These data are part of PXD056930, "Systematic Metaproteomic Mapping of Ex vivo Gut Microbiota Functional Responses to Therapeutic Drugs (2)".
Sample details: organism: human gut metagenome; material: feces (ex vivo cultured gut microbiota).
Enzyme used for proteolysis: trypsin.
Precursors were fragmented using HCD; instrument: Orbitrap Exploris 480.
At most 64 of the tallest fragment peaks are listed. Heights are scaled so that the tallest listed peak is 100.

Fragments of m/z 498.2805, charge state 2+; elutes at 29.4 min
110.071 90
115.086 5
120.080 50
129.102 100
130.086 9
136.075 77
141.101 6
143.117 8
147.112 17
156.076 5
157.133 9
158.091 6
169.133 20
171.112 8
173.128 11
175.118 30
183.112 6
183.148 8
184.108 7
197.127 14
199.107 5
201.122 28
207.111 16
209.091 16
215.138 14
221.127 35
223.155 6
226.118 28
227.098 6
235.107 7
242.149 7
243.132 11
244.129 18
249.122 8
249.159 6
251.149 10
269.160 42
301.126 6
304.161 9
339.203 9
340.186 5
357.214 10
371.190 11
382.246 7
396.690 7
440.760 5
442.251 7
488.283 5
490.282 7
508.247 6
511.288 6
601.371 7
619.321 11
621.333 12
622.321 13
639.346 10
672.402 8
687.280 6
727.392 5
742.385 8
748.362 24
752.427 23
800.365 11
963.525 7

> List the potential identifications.
DKLQELHI, secure, 99%

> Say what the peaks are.
* 110.071 = Imm-H
* 226.118 = b2-H2O
* 227.098 = b2-NH3
* 244.129 = b2
* 251.149 = y2-H2O
* 269.160 = y2
* 339.203 = b3-H2O
* 340.186 = b3-NH3
* 357.214 = b3
* 371.190 = internal LQE
* 382.246 = y3
* 440.760 = y7 2+
* 508.247 = internal QELH
* 511.288 = y4
* 621.333 = y5-H2O
* 622.321 = y5-NH3
* 639.346 = y5
* 727.392 = b6
* 752.427 = y6

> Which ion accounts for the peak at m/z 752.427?
m/z 752.427 corresponds to y6, i.e. the last 6 residues (LQELHI), charge 1+.

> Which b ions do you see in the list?
b2, b3 and b6.